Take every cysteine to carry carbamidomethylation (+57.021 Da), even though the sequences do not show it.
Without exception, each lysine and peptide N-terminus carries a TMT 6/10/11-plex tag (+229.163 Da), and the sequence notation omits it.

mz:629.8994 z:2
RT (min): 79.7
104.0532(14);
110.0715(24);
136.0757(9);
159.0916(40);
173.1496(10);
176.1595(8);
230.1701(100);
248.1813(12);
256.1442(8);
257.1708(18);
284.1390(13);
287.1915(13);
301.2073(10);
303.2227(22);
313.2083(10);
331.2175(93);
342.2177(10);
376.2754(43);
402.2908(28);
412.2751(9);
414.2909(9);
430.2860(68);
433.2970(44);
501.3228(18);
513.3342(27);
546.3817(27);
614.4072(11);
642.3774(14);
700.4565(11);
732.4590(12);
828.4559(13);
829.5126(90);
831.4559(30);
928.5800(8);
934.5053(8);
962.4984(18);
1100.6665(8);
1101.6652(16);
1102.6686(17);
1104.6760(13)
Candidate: TVPWLGK
Confidence: confident, 99%
Modified residues: only the fixed ones
Chemical formula: C55[13C]8H101N11[15N]2O13
Calculated mass: 1257.7851 Da
Mass error: -0.7 ppm
Backbone bonds with an ion: 6 of 6
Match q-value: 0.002
Protein: Cystatin domain-containing protein (A0A8C0P7S5)
Specificity: one end was not made by the enzyme
Residues whose order the peaks leave open: none
Identified fragments:
159.0916  immonium W
230.1701  whole tag
256.1442  PW-CO internal
284.1390  PW internal
303.2227  a1
331.2175  b1
376.2754  y1
402.2908  a2
412.2751  b2-H2O
430.2860  b2
433.2970  y2
546.3817  y3
732.4590  y4
829.5126  y5
928.5800  y6

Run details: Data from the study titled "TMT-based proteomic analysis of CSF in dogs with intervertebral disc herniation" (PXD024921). The specimen is from Canis lupus familiaris. Experimental condition: material: cerebrospinal fluid; multiplexed groups: intervertebral disc herniation and healthy control, with pooled internal standard. Digestion was done with trypsin. The peptides were measured on Q Exactive Plus.